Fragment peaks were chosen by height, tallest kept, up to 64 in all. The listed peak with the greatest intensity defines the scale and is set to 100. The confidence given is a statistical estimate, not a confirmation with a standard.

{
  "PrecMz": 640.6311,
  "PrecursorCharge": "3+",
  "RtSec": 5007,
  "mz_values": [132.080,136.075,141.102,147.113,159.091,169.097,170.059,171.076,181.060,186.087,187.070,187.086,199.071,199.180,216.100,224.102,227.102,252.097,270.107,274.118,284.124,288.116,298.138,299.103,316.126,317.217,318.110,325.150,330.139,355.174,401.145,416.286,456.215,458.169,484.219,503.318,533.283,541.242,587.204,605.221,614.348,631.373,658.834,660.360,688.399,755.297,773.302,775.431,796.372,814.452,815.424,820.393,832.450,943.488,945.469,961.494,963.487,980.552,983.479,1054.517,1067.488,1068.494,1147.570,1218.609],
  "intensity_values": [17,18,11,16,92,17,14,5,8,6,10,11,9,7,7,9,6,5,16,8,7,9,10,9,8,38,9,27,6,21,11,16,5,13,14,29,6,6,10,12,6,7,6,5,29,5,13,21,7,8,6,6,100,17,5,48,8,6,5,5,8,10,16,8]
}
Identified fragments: {"int(PA-CO)": 141.10, "y1+": 147.11, "imm(W)": 159.09, "int(PA)": 169.10, "int(GQ)": 186.09, "int(GE)": 187.07, "b2-H2O+": 199.07, "int(EP)": 227.10, "b3-H2O+": 270.11, "int(GEP)": 284.12, "b3+": 288.12, "int(EPA)": 298.14, "int(WE)": 316.13, "y3+": 317.22, "int(MGE)": 318.11, "int(GSGQ)": 330.14, "int(PAW)": 355.17, "b4-H2O+": 401.15, "y4+": 416.29, "b5-H2O+": 458.17, "int(EPAW)": 484.22, "y5+": 503.32, "int(PAWEG)": 541.24, "b6+": 605.22, "y6-NH3+": 614.35, "y6+": 631.37, "y7+": 688.40, "b8-H2O+": 755.30, "y8+": 775.43, "y9-NH3+": 815.42, "y9+": 832.45, "y10-H2O+": 943.49, "y10+": 961.49, "y11+": 1147.57, "y12+": 1218.61}
Call: ESAMGEPAWEGSGQSVGLK
Match confidence: 99%
Other candidates: none
Modifications: none; Molecular formula: C81H126N22O30S; Calculated mass: 1918.8731 Da; Intensity explained: 72%; Bonds covered: 13 of 18; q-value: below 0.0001; Organism: Mytilus edulis

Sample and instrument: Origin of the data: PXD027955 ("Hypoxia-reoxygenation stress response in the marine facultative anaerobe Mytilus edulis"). The sample originates from Mytilus edulis. Conditions of this sample: material: digestive gland mitochondria; extract: phosphoprotein enrichment; treatment: hypoxia-reoxygenation (10 min anoxia, 15 min reoxygenation). Proteolysis: trypsin. Instrument: Q Exactive.